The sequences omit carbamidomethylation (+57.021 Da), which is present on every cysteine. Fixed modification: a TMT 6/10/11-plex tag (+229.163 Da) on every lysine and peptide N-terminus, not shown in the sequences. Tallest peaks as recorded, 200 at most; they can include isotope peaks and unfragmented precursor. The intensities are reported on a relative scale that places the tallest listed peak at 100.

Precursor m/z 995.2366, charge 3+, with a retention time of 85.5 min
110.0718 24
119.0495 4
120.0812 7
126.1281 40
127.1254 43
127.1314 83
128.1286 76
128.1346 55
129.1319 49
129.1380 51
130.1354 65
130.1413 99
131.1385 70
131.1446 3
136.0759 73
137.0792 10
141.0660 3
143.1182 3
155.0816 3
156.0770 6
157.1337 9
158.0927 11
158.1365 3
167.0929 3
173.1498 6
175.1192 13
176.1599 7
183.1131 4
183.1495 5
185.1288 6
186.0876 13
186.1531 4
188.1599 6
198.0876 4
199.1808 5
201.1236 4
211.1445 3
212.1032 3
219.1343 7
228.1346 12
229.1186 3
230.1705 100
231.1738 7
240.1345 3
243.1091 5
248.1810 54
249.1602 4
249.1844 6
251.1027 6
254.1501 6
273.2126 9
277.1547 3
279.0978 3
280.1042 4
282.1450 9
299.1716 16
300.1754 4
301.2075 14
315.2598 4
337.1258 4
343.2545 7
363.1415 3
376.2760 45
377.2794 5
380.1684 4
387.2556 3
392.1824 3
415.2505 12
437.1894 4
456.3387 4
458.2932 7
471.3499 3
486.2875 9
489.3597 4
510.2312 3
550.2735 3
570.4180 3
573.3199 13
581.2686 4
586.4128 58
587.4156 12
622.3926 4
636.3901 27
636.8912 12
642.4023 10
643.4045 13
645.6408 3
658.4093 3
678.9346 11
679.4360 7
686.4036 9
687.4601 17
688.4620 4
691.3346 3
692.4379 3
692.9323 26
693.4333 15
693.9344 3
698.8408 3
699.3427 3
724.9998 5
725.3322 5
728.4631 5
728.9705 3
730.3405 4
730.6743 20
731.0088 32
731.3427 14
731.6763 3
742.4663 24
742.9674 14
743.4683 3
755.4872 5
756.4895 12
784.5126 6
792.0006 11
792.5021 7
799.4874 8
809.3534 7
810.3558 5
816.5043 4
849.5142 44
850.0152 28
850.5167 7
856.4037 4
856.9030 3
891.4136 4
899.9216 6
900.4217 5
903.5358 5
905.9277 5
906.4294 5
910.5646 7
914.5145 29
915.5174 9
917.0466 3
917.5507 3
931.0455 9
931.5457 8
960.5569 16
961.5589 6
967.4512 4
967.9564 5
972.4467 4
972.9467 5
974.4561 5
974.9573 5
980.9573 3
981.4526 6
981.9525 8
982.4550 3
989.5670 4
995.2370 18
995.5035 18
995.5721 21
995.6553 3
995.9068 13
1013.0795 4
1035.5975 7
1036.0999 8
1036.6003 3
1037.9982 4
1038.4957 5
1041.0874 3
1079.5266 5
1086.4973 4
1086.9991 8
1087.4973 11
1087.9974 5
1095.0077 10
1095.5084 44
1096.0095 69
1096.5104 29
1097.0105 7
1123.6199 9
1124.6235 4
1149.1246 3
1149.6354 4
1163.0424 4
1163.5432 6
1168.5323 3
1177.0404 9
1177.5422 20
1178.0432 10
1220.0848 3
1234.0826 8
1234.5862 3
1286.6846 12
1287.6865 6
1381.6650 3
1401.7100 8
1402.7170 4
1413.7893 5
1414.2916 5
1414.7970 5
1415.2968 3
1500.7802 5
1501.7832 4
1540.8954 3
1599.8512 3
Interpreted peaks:
  126.13 reporter ion
  127.13 reporter ion
  127.13 reporter ion
  128.13 reporter ion
  128.13 reporter ion
  129.13 reporter ion
  129.14 reporter ion
  130.14 reporter ion
  130.14 reporter ion
  131.14 reporter ion
  131.14 reporter ion
  136.08 imm Y
  137.08 imm Y isotope
  158.09 internal NA-CO
  183.11 internal SL-H2O
  183.15 internal PL-CO
  186.09 internal NA
  201.12 internal SL
  211.14 internal PL
  229.12 internal LD
  230.17 intact tag
  231.17 intact tag isotope
  251.10 internal DY-CO
  273.21 a1
  279.10 internal DY
  301.21 b1
  376.28 y1
  377.28 y1 isotope
  387.26 a2
  415.25 b2
  458.29 a3
  471.35 y2-H2O
  486.29 b3
  489.36 y2
  570.42 internal KIV
  573.32 b4
  586.41 y3
  587.42 y3 isotope
  636.39 b8(2+)
  636.89 b8(2+) isotope
  658.41 a5
  686.40 b5
  687.46 y4
  688.46 y4 isotope
  692.93 b9(2+)
  693.43 b9(2+) isotope
  693.93 b9(2+) 2nd isotope
  742.47 b10(2+)
  742.97 b10(2+) isotope
  743.47 b10(2+) 2nd isotope
  792.00 b11(2+)
  792.50 b11(2+) isotope
  799.49 b6
  816.50 y5
  849.51 b12(2+)
  850.02 b12(2+) isotope
  850.52 b12(2+) 2nd isotope
  903.54 y6
  914.51 b7
  915.52 b7 isotope
  931.05 b13(2+)
  931.55 b13(2+) isotope
  960.56 y7
  961.56 y7 isotope
  989.57 prec-NH3(3+)
  995.24 prec(3+)
  995.57 prec(3+) isotope
  995.91 prec(3+) 2nd isotope
  1035.60 y14(2+)
  1036.10 y14(2+) isotope
  1036.60 y14(2+) 2nd isotope
  1041.09 b15(2+)
  1123.62 y8
  1124.62 y8 isotope
  1149.12 b17(2+)
  1149.64 b17(2+) isotope
  1286.68 y9
  1287.69 y9 isotope
  1401.71 y10
  1402.72 y10 isotope
  1500.78 y11
  1501.78 y11 isotope
  1599.85 y12
Rank 1: ANASLLDKIVVDYYGSETPLK, confident
Elemental formula: C128[13C]12H226N27[15N]3O40
Precursor error: -0.2 ppm
Matched intensity: 64%
Bond coverage: 20 of 20
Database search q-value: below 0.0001
Neutral mass: 2982.688 Da
Stretches of unproven order: none

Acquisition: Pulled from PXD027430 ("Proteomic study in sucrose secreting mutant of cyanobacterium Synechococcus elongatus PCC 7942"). Biological source: Synechococcus elongatus PCC 7942 = FACHB-805. Proteomic analysis of a Synechococcus elongatus PCC 7942 strain engineered for inducible sucrose secretion, to see how sucrose export changes the proteome. Samples were TMT-labelled and pooled, so the single run holds several conditions mixed together. Experimental condition: strain: PCC 7942. Digestion was done with trypsin. The instrument used was Q Exactive HF.